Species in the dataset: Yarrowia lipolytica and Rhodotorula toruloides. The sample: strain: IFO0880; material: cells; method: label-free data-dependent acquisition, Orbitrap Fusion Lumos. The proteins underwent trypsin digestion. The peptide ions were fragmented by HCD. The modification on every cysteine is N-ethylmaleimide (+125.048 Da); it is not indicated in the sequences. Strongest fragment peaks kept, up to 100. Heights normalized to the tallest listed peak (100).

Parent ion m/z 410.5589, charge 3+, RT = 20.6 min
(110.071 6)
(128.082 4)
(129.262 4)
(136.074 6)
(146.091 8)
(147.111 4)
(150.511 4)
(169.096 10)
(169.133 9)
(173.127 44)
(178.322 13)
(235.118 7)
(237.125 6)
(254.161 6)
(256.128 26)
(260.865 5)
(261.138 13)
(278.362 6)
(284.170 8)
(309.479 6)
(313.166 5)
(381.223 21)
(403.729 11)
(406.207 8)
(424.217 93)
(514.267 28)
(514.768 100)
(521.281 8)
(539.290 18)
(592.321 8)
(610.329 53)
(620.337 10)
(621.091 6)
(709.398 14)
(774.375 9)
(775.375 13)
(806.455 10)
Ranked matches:
1. PASPAPVAASPHK [99%]
Molecular formula: C55H88N16O16 | Theoretical neutral mass: 1228.6564 Da | Error: -1.3 ppm | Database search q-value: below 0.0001 | From protein: RNA helicase (FGENESH: predicted gene_14.1, A0A0K3CQ33) | Position in protein: 22-34 | Protein's organism: Rhodotorula toruloides | Neutral mass: 1228.655 Da
Peak assignments:
mz,ion
147.11,y1
284.17,y2
381.22,y3
539.29,y5
610.33,y6
709.40,y7
806.46,y8
403.73,y8(2+)
169.10,b2
256.13,b3
424.22,b5
620.34,b7
592.32,y6-H2O
406.21,b5-H2O
235.12,internal PH
110.07,immonium H